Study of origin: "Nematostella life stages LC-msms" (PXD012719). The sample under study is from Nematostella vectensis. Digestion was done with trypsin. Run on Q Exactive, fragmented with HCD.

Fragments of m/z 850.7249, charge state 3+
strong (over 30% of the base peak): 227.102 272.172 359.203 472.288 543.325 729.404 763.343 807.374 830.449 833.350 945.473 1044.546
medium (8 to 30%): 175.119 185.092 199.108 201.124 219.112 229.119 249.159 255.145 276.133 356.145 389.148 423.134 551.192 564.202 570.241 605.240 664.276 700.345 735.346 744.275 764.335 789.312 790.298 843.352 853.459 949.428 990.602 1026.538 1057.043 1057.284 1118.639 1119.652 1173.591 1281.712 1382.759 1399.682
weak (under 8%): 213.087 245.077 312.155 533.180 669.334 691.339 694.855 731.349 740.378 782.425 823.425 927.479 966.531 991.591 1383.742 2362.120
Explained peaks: y1 175.119, SP internal 185.092, PE-CO internal 199.108, IS internal 201.124, DP internal 213.087, AF internal 219.112, PE internal 227.102, DL internal 229.119, y2-NH3 255.145, y2 272.172, b3 276.133, PEE internal 356.145, y3 359.203, C[Carbamidomethyl]DL internal 389.148, FC[Carbamidomethyl]D internal 423.134, y4 472.288, b5-H2O 533.180, y5 543.325, b5 551.192, PEEVD internal 570.241, b6 664.276, y12-H2O²⁺ 691.339, y12²⁺ 700.345, y6 729.404, a7 735.346, b7 763.343, y7 830.449, y8 945.473, b8 949.428, y9-H2O 1026.538, y9 1044.546, y10 1173.591, y12 1399.682
Best match: GAFC[Carbamidomethyl]DLVWSDPEEVDTWAISPR
Confidence: firm
Other possibilities: nothing close
Molecular formula: C114H164N28O37S; Monoisotopic mass: 2549.1533 Da; Mass error: -0.2 ppm; Bond coverage: 16 of 21; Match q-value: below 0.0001; From protein: protein-serine/threonine phosphatase (NEMVEDRAFT_v1g231431, A7T4G2); Stretches of unproven order: G1-F3, C4-D5, S9-D10, P11-E12